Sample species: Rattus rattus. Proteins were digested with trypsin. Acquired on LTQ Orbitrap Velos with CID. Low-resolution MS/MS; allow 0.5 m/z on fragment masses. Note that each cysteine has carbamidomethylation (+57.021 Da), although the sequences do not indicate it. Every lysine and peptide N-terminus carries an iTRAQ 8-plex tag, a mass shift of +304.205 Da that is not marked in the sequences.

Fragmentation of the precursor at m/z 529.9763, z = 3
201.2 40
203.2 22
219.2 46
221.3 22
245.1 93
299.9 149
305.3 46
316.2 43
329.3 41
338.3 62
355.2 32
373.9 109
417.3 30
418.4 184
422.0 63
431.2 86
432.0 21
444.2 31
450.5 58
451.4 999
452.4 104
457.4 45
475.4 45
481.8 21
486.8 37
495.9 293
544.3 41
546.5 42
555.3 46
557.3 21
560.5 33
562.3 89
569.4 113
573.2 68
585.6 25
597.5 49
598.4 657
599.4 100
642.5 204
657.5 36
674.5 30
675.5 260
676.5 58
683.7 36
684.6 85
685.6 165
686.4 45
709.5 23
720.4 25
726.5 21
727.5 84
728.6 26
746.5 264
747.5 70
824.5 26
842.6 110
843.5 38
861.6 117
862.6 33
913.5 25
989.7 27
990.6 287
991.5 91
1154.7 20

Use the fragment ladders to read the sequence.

Precursor: m/z 529.9763; charge: 3+; neutral mass: 1586.907 Da.

The y ladder begins at 19.018 (water plus a proton) and is read from the C-terminus:
y1 451.4: +432.4 = K(+304.21)
y2 598.4: +147.0 = F
y3 727.5: +129.1 = E
y4 842.6: +115.1 = D
y5 913.5: +70.9 = A
Last y ion to MH+: 674.4 = a gap, not read here

b series, N-terminal end first, starting from the mass of a proton (1.007):
b1 418.4: +417.4 = L/I with the terminal +304.21
b2 475.4: +57.0 = G
b3 562.3: +86.9 = S
b4 675.5: +113.2 = L/I
b5 746.5: +71.0 = A
b6 861.6: +115.1 = D
b7 990.6: +129.0 = E
Delta mass, final b ion to full peptide (MH+ minus water): 579.3 = perhaps F + K(+304.21), or K(+304.21) + M(+15.99) (order unknown)

The matched sequence, LGSLADEFK, has a theoretical mass of 1586.913 Da. Note that the steps do not separate L from I.

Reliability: 0.99
Ion assignments: y2++ (299.9), b4-H2O++ (329.3), b4++ (338.3), b5++ (373.9), b1 (418.4), y4++ (422.0), b6++ (431.2), y1 (451.4), y1 M+1 (452.4), b2 (475.4), b7-H2O++ (486.8), b7++ (495.9), y7++ (557.3), b3 (562.3), b8++ (569.4), y2 (598.4), y2 M+1 (599.4), b4-H2O (657.5), b4 (675.5), b4 M+1 (676.5), y3-H2O (709.5), y3 (727.5), b5 (746.5), b5 M+1 (747.5), y4-H2O (824.5), y4 (842.6), b6 (861.6), b6 M+1 (862.6), y5 (913.5), b7 (990.6), b7 M+1 (991.5)